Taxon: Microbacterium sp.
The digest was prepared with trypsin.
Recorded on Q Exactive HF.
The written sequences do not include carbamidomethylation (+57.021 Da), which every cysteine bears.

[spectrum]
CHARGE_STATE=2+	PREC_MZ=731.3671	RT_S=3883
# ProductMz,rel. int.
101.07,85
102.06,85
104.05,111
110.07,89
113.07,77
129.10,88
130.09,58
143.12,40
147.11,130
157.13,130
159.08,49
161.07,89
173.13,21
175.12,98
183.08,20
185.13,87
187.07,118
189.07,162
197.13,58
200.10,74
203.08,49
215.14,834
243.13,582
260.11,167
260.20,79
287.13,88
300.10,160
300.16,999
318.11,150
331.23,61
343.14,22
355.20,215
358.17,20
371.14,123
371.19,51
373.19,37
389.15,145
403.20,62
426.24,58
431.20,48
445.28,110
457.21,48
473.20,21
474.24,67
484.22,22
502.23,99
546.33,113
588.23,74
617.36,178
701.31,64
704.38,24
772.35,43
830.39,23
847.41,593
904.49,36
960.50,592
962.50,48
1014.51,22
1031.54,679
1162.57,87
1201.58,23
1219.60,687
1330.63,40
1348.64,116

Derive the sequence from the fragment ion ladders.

The uncharged mass of the precursor at m/z 731.3671 (2+) is 1460.720 Da.

Stepping through the y ions from the C-terminus, beginning from water plus a proton (19.018):
y1 147.11: +128.09 = K
y2 260.20: +113.09 = L/I
y3 331.23: +71.03 = A
y4 445.28: +114.05 = N
y5 546.33: +101.05 = T
y6 617.36: +71.03 = A
y8 847.41: +230.05 = maybe D + D
y9 960.50: +113.09 = L/I
y10 1031.54: +71.04 = A
y11 1162.57: +131.03 = M
y12 1219.60: +57.03 = G
y13 1348.64: +129.04 = E
Gap between the last y ion and the whole peptide (MH+): 113.09 = L/I

b series, read from the N-terminus, beginning at a proton (1.007):
b2 243.13: +242.12 = tentatively E + L/I, or K + N, order unknown
b3 300.16: +57.03 = G
b4 431.20: +131.04 = M
b5 502.23: +71.03 = A

Partial sequence: LEGMAL[230.05]ATNALK. L stands for leucine or isoleucine, which have the same mass.

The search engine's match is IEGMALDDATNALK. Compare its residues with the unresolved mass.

- DD: calculated 230.054, observed 230.05
Total: 1460.718 Da calculated, 1460.720 Da from the precursor.

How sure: almost certain
Ion assignments:
m/z 102.06: imm E
m/z 104.05: imm M
m/z 129.10: y1-H2O
m/z 130.09: y1-NH3
m/z 147.11: y1
m/z 157.13: AL-CO internal
m/z 159.08: EG-CO internal
m/z 161.07: GM-CO internal
m/z 185.13: AL internal
m/z 187.07: EG internal
m/z 189.07: GM internal
m/z 203.08: MA internal
m/z 215.14: a2
m/z 243.13: b2
m/z 260.11: GMA internal
m/z 260.20: y2
m/z 287.13: ATN internal
m/z 300.10: EGM-H2O internal
m/z 300.16: b3
m/z 318.11: EGM internal
m/z 331.23: y3
m/z 358.17: ATNA internal
m/z 373.19: GMAL internal
m/z 389.15: EGMA internal
m/z 403.20: a4
m/z 431.20: b4
m/z 445.28: y4
m/z 474.24: a5
m/z 484.22: b5-H2O
m/z 502.23: b5
m/z 546.33: y5
m/z 617.36: y6
m/z 830.39: y8-NH3
m/z 847.41: y8
m/z 960.50: y9
m/z 1014.51: y10-NH3
m/z 1031.54: y10
m/z 1162.57: y11
m/z 1201.58: y12-H2O
m/z 1219.60: y12
m/z 1330.63: y13-H2O
m/z 1348.64: y13